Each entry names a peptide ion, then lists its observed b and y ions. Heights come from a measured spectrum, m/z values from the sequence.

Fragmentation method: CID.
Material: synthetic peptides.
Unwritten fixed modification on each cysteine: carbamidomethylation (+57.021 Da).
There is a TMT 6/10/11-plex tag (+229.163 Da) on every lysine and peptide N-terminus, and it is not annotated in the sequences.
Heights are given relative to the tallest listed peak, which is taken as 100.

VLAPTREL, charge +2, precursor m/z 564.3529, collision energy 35
<pre>
* Peak: 329.239 / 51.0 (b1)
* Peak: 400.237 / 8.0 (y7++)
* Peak: 417.246 / 4.0 (y3)
* Peak: 434.284 / 55.0 (b6++)
* Peak: 442.323 / 45.0 (b2)
* Peak: 498.806 / 46.0 (b7++)
* Peak: 513.360 / 86.0 (b3)
* Peak: 518.293 / 2.0 (y4)
* Peak: 610.413 / 3.0 (b4)
* Peak: 615.346 / 39.0 (y5)
* Peak: 686.383 / 47.0 (y6)
* Peak: 711.460 / 20.0 (b5)
* Peak: 799.467 / 100.0 (y7)
</pre>

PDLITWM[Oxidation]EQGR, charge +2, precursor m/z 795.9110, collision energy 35
<pre>
* Peak: 360.199 / 16.7 (y3)
* Peak: 442.250 / 100.0 (b2)
* Peak: 555.334 / 16.7 (b3)
* Peak: 668.418 / 33.3 (b4)
* Peak: 769.466 / 16.7 (b5)
* Peak: 1149.572 / 50.0 (y9)
</pre>

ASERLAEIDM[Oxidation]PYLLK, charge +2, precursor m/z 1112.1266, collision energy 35
<pre>
* Peak: 862.560 / 7.1 (y5)
* Peak: 986.547 / 14.3 (b7)
* Peak: 1009.595 / 42.8 (y6)
* Peak: 1214.658 / 100.0 (b9)
* Peak: 1847.977 / 7.1 (b14)
</pre>

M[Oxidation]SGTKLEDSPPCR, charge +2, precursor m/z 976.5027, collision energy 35
<pre>
* Peak: 432.202 / 2.0 (y3)
* Peak: 529.255 / 7.0 (y4)
* Peak: 616.287 / 100.0 (y5)
* Peak: 668.863 / 1.0 (b8++)
* Peak: 716.377 / 1.0 (y10++)
* Peak: 731.314 / 6.0 (y6)
* Peak: 744.888 / 2.0 (y11++)
* Peak: 788.404 / 1.0 (y12++)
* Peak: 860.357 / 4.0 (y7)
* Peak: 889.447 / 2.0 (b12++)
* Peak: 1092.649 / 1.0 (b6)
* Peak: 1221.691 / 5.0 (b7)
* Peak: 1336.718 / 71.0 (b8)
* Peak: 1423.750 / 8.0 (b9)
* Peak: 1575.800 / 1.0 (y12)
</pre>

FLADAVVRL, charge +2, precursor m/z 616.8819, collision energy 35
<pre>
* Peak: 377.239 / 11.3 (b1)
* Peak: 486.340 / 9.4 (y4)
* Peak: 490.323 / 15.1 (b2)
* Peak: 551.335 / 49.0 (b8++)
* Peak: 557.377 / 96.2 (y5)
* Peak: 561.360 / 41.5 (b3)
* Peak: 672.404 / 5.7 (y6)
* Peak: 676.387 / 100.0 (b4)
* Peak: 743.441 / 18.9 (y7)
* Peak: 747.424 / 11.3 (b5)
* Peak: 846.492 / 24.5 (b6)
* Peak: 856.525 / 13.2 (y8)
* Peak: 945.561 / 9.4 (b7)
</pre>

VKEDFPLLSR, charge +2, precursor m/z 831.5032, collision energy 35
<pre>
* Peak: 329.239 / 2.0 (b1)
* Peak: 539.321 / 3.0 (b5++)
* Peak: 585.372 / 6.0 (y5)
* Peak: 587.847 / 2.0 (b6++)
* Peak: 644.389 / 11.0 (b7++)
* Peak: 667.388 / 3.0 (y9++)
* Peak: 686.497 / 6.0 (b2)
* Peak: 700.931 / 10.0 (b8++)
* Peak: 732.440 / 100.0 (y6)
* Peak: 744.447 / 5.0 (b9++)
* Peak: 815.539 / 7.0 (b3)
* Peak: 847.467 / 6.0 (y7)
* Peak: 930.566 / 94.0 (b4)
* Peak: 976.510 / 3.0 (y8)
* Peak: 1077.635 / 6.0 (b5)
* Peak: 1287.771 / 2.0 (b7)
* Peak: 1333.768 / 5.0 (y9)
* Peak: 1400.855 / 2.0 (b8)
* Peak: 1487.887 / 4.0 (b9)
</pre>

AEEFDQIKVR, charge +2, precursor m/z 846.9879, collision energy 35
<pre>
* Peak: 301.207 / 4.0 (b1)
* Peak: 430.250 / 14.0 (b2)
* Peak: 436.798 / 7.0 (y5++)
* Peak: 559.292 / 18.0 (b3)
* Peak: 567.845 / 5.0 (y7++)
* Peak: 631.445 / 8.0 (y3)
* Peak: 632.367 / 11.0 (y8++)
* Peak: 696.888 / 3.0 (y9++)
* Peak: 706.361 / 7.0 (b4)
* Peak: 710.398 / 14.0 (b8++)
* Peak: 744.529 / 4.0 (y4)
* Peak: 759.932 / 16.0 (b9++)
* Peak: 821.388 / 100.0 (b5)
* Peak: 872.588 / 87.0 (y5)
* Peak: 949.446 / 7.0 (b6)
* Peak: 987.615 / 9.0 (y6)
* Peak: 1062.531 / 6.0 (b7)
* Peak: 1134.683 / 16.0 (y7)
* Peak: 1263.726 / 12.0 (y8)
* Peak: 1392.768 / 8.0 (y9)
* Peak: 1419.788 / 5.0 (b8)
* Peak: 1518.857 / 13.0 (b9)
</pre>